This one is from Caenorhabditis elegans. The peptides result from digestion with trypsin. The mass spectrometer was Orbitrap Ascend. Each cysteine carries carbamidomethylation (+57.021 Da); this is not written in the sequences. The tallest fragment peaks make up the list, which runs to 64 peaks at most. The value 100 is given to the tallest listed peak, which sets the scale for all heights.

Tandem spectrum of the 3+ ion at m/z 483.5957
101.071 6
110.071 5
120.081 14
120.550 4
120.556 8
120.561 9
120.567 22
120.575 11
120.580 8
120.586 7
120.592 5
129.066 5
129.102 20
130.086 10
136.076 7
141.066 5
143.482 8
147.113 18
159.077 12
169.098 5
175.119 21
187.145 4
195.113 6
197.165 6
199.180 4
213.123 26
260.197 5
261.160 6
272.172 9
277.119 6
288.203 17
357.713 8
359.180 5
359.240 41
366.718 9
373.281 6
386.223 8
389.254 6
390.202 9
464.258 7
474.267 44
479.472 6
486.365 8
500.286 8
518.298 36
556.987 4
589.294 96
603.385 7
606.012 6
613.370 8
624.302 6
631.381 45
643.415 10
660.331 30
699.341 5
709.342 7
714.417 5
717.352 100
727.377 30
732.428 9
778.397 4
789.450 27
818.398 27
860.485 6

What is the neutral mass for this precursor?
The value is 1447.765 Da, the product of (m/z − 1.00728) and 3.

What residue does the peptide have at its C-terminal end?
R = arginine.

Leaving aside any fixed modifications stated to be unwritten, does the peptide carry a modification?
None.

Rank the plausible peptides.
KLFEITGADDAIR, near certain, 99%

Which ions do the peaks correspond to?
175.119,y1
288.203,y2
359.240,y3
474.267,y4
589.294,y5
660.331,y6
717.352,y7
359.180,y7^2
818.398,y8
389.254,b3
518.298,b4
631.381,b5
732.428,b6
366.718,b6^2
789.450,b7
860.485,b8
699.341,y7-18
500.286,b4-18
613.370,b5-18
714.417,b6-18
357.713,b6-18^2
386.223,b7-18^2
603.385,a5
101.071,int GA-28
129.066,int GA
141.066,int TG-18
159.077,int TG
261.160,int LF
277.119,int FE
390.202,int LFE
120.081,immonium F

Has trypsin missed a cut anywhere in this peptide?
n = 1; after K1.

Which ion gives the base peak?
At m/z 717.352: y7, corresponding to the last 7 residues (GADDAIR), charge 1+.